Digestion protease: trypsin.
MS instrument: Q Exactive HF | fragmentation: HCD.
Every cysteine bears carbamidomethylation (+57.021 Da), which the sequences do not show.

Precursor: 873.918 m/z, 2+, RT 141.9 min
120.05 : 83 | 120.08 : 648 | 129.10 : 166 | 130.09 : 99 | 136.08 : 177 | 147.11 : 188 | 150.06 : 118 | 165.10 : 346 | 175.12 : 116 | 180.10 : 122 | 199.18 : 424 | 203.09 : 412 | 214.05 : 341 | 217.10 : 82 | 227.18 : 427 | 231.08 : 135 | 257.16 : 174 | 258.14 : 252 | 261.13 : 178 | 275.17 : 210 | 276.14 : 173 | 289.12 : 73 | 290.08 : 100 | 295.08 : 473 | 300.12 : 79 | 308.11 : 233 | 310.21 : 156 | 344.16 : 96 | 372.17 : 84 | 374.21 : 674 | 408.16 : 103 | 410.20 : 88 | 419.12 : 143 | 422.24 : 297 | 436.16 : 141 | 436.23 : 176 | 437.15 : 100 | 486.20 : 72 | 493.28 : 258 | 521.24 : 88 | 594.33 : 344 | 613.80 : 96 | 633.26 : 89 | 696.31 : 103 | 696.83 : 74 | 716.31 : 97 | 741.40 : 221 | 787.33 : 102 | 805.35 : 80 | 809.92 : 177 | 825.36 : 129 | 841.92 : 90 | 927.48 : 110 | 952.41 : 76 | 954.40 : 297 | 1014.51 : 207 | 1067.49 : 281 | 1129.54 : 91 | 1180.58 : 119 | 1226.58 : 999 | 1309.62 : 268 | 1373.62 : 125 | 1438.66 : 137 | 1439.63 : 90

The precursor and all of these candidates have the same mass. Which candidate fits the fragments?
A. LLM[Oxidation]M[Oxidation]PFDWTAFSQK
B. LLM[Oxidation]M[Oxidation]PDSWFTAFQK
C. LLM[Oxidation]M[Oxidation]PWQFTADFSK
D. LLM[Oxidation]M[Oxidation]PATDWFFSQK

LLM[Oxidation]M[Oxidation]PDSWFTAFQK, option B. Looking at matched b and y ions, we get 9 for A, 15 for B, 9 for C and 9 for D.

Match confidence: almost certain
Fragment annotation: [(1226.58, "y(10)"), (374.21, "b(3)"), (120.08, "imm. F"), (295.08, "M[Oxidation]M[Oxidation] internal"), (227.18, "b(2)"), (199.18, "a(2)"), (594.33, "y(5)"), (422.24, "y(3)"), (1309.62, "y(11)-CH4SO"), (493.28, "y(4)"), (258.14, "y(2)-NH3"), (741.40, "y(6)"), (275.17, "y(2)"), (1014.51, "y(8)"), (147.11, "y(1)"), (261.13, "LM[Oxidation] internal"), (257.16, "y(2)-H2O"), (276.14, "FQ internal"), (129.10, "y(1)-H2O"), (310.21, "b(3)-CH4SO"), (1373.62, "y(11)"), (927.48, "y(7)"), (408.16, "LM[Oxidation]M[Oxidation] internal"), (130.09, "y(1)-NH3"), (613.80, "y(10)(2+)"), (1129.54, "y(9)"), (841.92, "precursor-CH4SO(2+)"), (633.26, "PDSWF internal"), (521.24, "b(4)"), (300.12, "PDS internal"), (486.20, "PDSW internal")]